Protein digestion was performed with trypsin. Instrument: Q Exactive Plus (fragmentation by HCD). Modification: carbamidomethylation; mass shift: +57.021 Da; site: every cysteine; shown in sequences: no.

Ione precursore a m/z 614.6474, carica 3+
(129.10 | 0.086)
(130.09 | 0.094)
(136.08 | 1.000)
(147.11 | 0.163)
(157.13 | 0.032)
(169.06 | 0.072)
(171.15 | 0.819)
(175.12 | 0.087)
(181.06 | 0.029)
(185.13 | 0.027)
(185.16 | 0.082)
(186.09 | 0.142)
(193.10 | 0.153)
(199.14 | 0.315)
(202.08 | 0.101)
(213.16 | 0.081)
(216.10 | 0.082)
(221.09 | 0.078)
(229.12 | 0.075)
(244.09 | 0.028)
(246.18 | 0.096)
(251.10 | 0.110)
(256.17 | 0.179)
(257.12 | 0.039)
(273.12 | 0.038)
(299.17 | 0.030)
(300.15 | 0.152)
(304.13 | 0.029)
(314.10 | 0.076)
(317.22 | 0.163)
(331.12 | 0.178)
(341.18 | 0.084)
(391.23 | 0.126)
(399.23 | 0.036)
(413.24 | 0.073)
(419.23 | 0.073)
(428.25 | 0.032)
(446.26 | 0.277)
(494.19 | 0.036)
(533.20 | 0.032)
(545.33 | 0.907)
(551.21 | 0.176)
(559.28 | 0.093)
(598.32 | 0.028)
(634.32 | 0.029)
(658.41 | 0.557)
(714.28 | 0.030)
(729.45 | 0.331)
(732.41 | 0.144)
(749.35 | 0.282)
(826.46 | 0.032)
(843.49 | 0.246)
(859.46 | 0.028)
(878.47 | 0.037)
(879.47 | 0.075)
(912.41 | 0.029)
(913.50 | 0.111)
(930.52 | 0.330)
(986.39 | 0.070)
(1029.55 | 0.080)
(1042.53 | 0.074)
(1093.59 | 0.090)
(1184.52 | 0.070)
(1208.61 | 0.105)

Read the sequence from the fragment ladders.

The precursor sits at m/z 614.6474 with charge 3+, so the neutral mass is 1840.920 Da.

y ladder as read from the C-terminus, with water plus a proton (19.018) as the base:
y1 147.11: +128.09 = K
y2 246.18: +99.07 = V
y3 317.22: +71.04 = A
y4 446.26: +129.04 = E
y5 545.33: +99.07 = V
y6 658.41: +113.08 = L/I
y7 729.45: +71.04 = A
y8 843.49: +114.04 = N
y9 930.52: +87.03 = S
y10 1093.59: +163.07 = Y
y11 1208.61: +115.02 = D
Step from the final y ion to the whole peptide (MH+): 633.32 = a stretch that the mass alone does not identify

We read the b series from the N-terminus, starting from a proton (1.007):
b2 199.14: +198.13 = a gap consistent with V + V
b3 256.17: +57.03 = G
b4 419.23: +163.06 = Y
b6 634.32: +215.09 = a gap consistent with N + T, or Q + S
b7 749.35: +115.03 = D
b8 912.41: +163.06 = Y
b 1184.52: +272.11 = a stretch that the mass alone does not identify

These singly charged ions give only part of the sequence: [gap 198.13]GY[gap 215.09]DYSNALVEAVK. L = Leu or Ile.

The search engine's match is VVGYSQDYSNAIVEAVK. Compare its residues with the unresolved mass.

198.13 = VV (calculated 198.137)
215.09 = SQ (calculated 215.091)
The whole peptide comes to 1840.921 Da, against 1840.920 measured.

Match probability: 99%
Identified fragments: {"129.10": "y1-H2O+", "130.09": "y1-NH3+", "136.08": "Imm-Y", "147.11": "y1+", "157.13": "int. AI-CO", "171.15": "a2+", "185.13": "int. AI", "185.16": "int. IV-CO", "186.09": "int. NA", "193.10": "int. GY-CO", "199.14": "b2+", "202.08": "int. SN", "213.16": "int. IV", "216.10": "int. SQ", "221.09": "int. GY", "229.12": "int. VE", "244.09": "int. QD", "246.18": "y2+", "251.10": "int. YS", "256.17": "b3+", "273.12": "int. SNA", "299.17": "int. NAI", "300.15": "int. VEA", "317.22": "y3+", "331.12": "int. SQD", "391.23": "a4+", "399.23": "int. VEAV", "413.24": "int. AIVE", "419.23": "b4+", "428.25": "y4-H2O+", "446.26": "y4+", "494.19": "int. YSQD", "545.33": "y5+", "634.32": "b6+", "658.41": "y6+", "729.45": "y7+", "749.35": "b7+", "826.46": "y8-NH3+", "843.49": "y8+", "912.41": "b8+", "913.50": "y9-NH3+", "930.52": "y9+", "1093.59": "y10+", "1184.52": "b11+", "1208.61": "y11+"}